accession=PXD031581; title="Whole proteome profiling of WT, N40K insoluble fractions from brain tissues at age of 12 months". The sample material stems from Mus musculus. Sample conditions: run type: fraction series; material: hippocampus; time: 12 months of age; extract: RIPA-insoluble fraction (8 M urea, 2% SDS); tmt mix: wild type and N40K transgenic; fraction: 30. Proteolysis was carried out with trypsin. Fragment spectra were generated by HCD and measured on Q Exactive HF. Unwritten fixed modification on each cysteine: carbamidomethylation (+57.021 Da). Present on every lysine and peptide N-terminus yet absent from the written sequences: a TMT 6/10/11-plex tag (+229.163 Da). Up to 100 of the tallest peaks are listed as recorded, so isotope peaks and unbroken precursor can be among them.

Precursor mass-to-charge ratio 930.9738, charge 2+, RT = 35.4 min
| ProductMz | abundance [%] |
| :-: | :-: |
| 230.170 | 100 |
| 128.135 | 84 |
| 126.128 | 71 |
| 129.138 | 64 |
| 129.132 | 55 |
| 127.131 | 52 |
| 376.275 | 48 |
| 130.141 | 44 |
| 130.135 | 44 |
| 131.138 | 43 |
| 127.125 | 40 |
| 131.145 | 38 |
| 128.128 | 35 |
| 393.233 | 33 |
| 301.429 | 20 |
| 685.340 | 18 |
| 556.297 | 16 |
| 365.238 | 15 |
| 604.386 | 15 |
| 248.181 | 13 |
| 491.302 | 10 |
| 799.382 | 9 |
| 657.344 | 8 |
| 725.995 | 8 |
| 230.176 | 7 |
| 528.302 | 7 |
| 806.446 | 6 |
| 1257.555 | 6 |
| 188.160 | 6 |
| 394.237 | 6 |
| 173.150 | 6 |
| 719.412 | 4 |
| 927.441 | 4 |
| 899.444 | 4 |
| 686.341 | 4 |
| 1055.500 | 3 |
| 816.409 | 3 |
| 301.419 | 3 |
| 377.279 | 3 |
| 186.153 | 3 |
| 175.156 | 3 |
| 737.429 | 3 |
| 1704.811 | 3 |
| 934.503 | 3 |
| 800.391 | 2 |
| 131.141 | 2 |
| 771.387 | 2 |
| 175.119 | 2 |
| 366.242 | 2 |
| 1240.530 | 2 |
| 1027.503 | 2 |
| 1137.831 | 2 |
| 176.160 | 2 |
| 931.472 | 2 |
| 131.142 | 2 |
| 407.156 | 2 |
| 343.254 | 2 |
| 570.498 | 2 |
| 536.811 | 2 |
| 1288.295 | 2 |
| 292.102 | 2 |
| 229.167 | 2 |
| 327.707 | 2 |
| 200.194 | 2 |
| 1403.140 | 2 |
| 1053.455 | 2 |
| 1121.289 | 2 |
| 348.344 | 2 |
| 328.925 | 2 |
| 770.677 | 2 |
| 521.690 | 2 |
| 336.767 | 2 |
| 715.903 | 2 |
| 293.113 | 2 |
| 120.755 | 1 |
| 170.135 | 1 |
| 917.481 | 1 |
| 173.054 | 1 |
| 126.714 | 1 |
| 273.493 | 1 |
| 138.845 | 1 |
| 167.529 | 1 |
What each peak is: 126.128 reporter | 127.125 reporter | 127.131 reporter | 128.128 reporter | 128.135 reporter | 129.132 reporter | 129.138 reporter | 130.135 reporter | 130.141 reporter | 131.138 reporter | 131.141 reporter | 131.142 reporter | 131.145 reporter | 230.170 intact tag | 293.113 internal YE | 365.238 a1 | 366.242 a1 isotope | 376.275 y1 | 377.279 y1 isotope | 393.233 b1 | 394.237 b1 isotope | 407.156 internal YEN | 491.302 y2 | 528.302 a2 | 556.297 b2 | 604.386 y3 | 657.344 a3 | 685.340 b3 | 686.341 b3 isotope | 719.412 y4 | 771.387 a4 | 799.382 b4 | 800.391 b4 isotope | 806.446 y5 | 899.444 a5 | 917.481 y6-17 | 927.441 b5 | 934.503 y6 | 1027.503 a6 | 1055.500 b6 | 1240.530 b8-17 | 1257.555 b8
ID: YYENQQSDLDK
Conf.: 99%
Close rivals: n/a
Monoisotopic mass: 1859.9307 Da | Error: +1.3 ppm | Share of listed intensity explained: 88% | Backbone bonds with an ion: 10 of 10 | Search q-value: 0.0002 | Protein: NADP-dependent malic enzyme, mitochondrial (Me3, Q8BMF3) | Position in protein: 96-106 | Measured neutral mass: 1859.933 Da | Order taken from the database: none